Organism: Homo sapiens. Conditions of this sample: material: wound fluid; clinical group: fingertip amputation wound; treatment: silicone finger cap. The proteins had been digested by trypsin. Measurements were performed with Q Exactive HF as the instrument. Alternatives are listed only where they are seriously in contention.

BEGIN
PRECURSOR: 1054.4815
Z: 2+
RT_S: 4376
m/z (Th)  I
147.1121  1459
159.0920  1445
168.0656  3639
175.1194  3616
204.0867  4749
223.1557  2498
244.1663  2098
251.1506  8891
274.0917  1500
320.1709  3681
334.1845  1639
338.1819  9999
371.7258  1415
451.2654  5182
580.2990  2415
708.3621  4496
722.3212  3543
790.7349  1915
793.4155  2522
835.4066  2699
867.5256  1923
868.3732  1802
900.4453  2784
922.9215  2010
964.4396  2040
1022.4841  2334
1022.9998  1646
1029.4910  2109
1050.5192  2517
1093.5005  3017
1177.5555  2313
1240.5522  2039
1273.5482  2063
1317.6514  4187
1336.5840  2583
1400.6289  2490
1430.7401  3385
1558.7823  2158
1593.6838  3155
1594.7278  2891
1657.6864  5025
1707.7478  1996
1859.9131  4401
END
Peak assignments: 175.1194 y1+ +R, 722.3212 y7+, 835.4066 y8+ +L, 964.4396 y9+ +E, 1093.5005 y10+ +E, 1240.5522 y11+ +F, 1657.6864 y14+ +EQC[Carbamidomethyl], 338.1819 b3+ +ISH, 451.2654 b4+ +L, 580.2990 b5+ +E, 708.3621 b6+ +Q, 1273.5482 b10+, 900.4453 y9-CH4SO+, 1029.4910 y10-CH4SO+, 1336.5840 y12-CH4SO+, 1593.6838 y14-CH4SO+, 320.1709 b3-H2O+, 1022.4841 precursor-CH4SO++
Possible identities:
1) ISHLEQC[Carbamidomethyl]FEELSNM[Oxidation]AAGR (0.99)
Calculated monoisotopic mass: 2106.9463 Da | Precursor error: +1.0 ppm | Matched intensity: 48% | Backbone bonds with an ion: 10 of 17 | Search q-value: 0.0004 | Protein: Spectrin beta chain, erythrocytic (SPTB, P11277) | Protein's organism: Homo sapiens | Observed mass: 2106.948 Da